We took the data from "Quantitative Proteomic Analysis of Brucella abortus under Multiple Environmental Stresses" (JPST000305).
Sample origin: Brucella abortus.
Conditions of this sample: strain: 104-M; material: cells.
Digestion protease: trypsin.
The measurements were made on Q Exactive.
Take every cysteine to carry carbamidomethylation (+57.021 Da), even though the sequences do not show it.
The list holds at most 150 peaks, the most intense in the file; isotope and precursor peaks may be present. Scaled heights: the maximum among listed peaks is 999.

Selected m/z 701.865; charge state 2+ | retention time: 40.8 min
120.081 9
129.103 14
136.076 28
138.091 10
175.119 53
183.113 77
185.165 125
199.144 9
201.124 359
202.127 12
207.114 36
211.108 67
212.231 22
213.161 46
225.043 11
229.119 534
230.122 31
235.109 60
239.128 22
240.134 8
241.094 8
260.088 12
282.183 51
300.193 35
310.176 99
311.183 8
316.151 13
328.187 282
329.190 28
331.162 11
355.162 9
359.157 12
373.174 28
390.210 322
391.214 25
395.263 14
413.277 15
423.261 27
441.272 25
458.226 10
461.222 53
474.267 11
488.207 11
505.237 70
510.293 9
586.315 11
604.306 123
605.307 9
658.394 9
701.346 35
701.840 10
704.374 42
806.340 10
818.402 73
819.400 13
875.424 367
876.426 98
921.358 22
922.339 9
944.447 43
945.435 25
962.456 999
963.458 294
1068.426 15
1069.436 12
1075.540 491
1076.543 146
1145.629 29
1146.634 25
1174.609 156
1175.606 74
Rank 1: EVVISGDVVDGSAR, probability 0.99
Mods: none | Molecular formula: C58H99N17O23 | Calculated mass: 1401.7100 Da | Share of listed intensity explained: 88% | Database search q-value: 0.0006 | Source protein: ATP-dependent Clp protease ATP-binding subunit ClpX (clpX, Q9L7X5) | Stretches of unproven order: E1-V2, D7-V8, G11-A13
Fragment ions:
y(1)	175.119
internal VI-CO	185.165
internal VV	199.144
a(2)	201.124
a(2) isotope	202.127
b(2)-H2O	211.108
internal VI	213.161
b(2)	229.119
b(2) isotope	230.122
internal SGD	260.088
a(3)	300.193
b(3)-H2O	310.176
b(3)	328.187
b(3) isotope	329.190
internal SGDV	359.157
internal ISGD	373.174
y(4)	390.210
y(4) isotope	391.214
a(4)	413.277
b(4)-H2O	423.261
b(4)	441.272
y(5)-NH3	488.207
y(5)	505.237
b(5)-H2O	510.293
y(6)	604.306
y(6) isotope	605.307
y(8)	818.402
y(8) isotope	819.400
y(9)	875.424
y(9) isotope	876.426
y(10)-H2O	944.447
y(10)-NH3	945.435
y(10)	962.456
y(10) isotope	963.458
y(11)	1075.540
y(11) isotope	1076.543
y(12)	1174.609
y(12) isotope	1175.606